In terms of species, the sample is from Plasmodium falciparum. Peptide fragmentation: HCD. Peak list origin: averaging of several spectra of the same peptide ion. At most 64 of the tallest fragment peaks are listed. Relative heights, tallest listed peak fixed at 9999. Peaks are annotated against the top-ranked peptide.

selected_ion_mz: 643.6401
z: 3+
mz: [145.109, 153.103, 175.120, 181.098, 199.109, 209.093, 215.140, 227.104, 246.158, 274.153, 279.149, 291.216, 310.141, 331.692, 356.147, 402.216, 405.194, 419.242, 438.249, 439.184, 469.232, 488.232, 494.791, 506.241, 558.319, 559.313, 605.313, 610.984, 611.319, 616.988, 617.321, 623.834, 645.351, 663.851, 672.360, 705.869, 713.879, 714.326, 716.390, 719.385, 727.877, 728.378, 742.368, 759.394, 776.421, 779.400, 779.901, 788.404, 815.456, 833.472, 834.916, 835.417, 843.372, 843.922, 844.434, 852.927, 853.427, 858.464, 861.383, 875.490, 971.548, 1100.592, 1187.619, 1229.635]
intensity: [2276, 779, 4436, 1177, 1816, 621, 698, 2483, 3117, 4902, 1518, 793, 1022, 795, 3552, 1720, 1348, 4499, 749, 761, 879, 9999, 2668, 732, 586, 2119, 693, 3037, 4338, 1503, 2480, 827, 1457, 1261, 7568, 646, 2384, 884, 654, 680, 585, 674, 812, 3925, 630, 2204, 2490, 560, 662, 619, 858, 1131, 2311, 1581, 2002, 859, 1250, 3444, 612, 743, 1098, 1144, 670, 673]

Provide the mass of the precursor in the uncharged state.
1927.898 Da = 3 × (m/z − 1.00728).

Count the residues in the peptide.
Residue count: 14.

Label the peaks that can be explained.
- 175.12: y1+ +R
- 419.24: y3+ +PF
- 331.69: y5++ +SR
- 776.42: y6+ +N
- 875.49: y7+ +V
- 438.25: y7++
- 494.79: y8++ +I
- 559.31: y9++ +E
- 623.83: y10++ +E
- 672.36: y11++ +P
- 274.15: b1+ +[iTRAQ4plex]-E
- 405.19: b2+ +M
- 402.22: y3-NH3+
- 558.32: y4-NH3+
- 645.35: y5-NH3+
- 759.39: y6-NH3+
- 858.46: y7-NH3+
- 971.55: y8-NH3+
- 1100.59: y9-NH3+
- 1229.64: y10-NH3+
- 663.85: y11-NH3++
- 713.88: y12-H3PO4++
- 779.40: y13-H3PO4++
- 488.23: b3-H3PO4+
- 714.33: b5-H3PO4+
- 843.37: b6-H3PO4+
- 246.16: a1+
- 610.98: precursor-H3PO4+++
- 199.11: int(PE-CO)
- 209.09: int(PE-H2O)
- 227.10: int(PE)
- 356.15: int(PEE)
- 469.23: int(PEEI)
- 145.11: whole tag
- 611.32: precursor-H3PO4+++ isotope
- 779.90: y13-H3PO4++ isotope

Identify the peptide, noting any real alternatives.
1. [iTRAQ4plex]-EMT[Phospho]PEEIVNSRPFR	firm, 99%

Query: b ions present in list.
b1 and b2.

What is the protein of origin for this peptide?
DNA/RNA-binding protein ALBA1 (ALBA1, Q8IAX8), residues 127 to 140.

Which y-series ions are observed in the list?
y1, y3, y5, y6, y7, y8, y9, y10 and y11.

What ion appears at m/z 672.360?
For m/z 672.360, the assignment is y11++: the last 11 residues (PEEIVNSRPFR), charge 2+.